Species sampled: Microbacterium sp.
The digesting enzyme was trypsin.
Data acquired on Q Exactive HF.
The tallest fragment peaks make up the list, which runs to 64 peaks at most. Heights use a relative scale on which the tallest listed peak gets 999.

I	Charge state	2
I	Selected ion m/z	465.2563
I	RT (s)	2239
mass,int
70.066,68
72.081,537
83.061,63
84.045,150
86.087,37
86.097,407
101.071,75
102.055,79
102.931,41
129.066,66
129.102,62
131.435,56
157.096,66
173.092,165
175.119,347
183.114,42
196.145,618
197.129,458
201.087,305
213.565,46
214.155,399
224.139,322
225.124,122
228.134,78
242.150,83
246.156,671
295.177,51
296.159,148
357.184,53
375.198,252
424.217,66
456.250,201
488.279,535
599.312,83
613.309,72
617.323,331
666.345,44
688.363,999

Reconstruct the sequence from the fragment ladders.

The neutral mass calculated from the precursor m/z 465.2563 and charge 2+ is 928.498 Da.

y ions, from the C-terminus, starting at water plus a proton (19.018):
y1 175.119: +156.101 = R
y2 246.156: +71.037 = A
y3 375.198: +129.042 = E
y4 488.279: +113.081 = L/I
y5 617.323: +129.044 = E
y6 688.363: +71.040 = A
The gap from the last y ion to the whole peptide (MH+) is 241.14, which corresponds to possibly L/I + Q (order not shown)

Partial sequence: <241.14>AELEAR. Each L may be isoleucine.

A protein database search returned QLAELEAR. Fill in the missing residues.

- QL: calculated 241.143, observed 241.14
Whole peptide: calculated 928.498 Da, measured 928.498.

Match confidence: confident, 99%
Fragment matches: {"immonium E-H2O": 84.045, "immonium L/I": 86.097, "a1": 101.071, "immonium E": 102.055, "int(AE-CO)": 173.092, "y1": 175.119, "int(AE)": 201.087, "a2": 214.155, "b2-H2O": 224.139, "b2-NH3": 225.124, "b2": 242.150, "y2": 246.156, "b3-H2O": 295.177, "b3-NH3": 296.159, "y3-H2O": 357.184, "y3": 375.198, "b4-H2O": 424.217, "prec-H2O²⁺": 456.250, "y4": 488.279, "y5-H2O": 599.312, "y5": 617.323, "b6-H2O": 666.345, "y6": 688.363}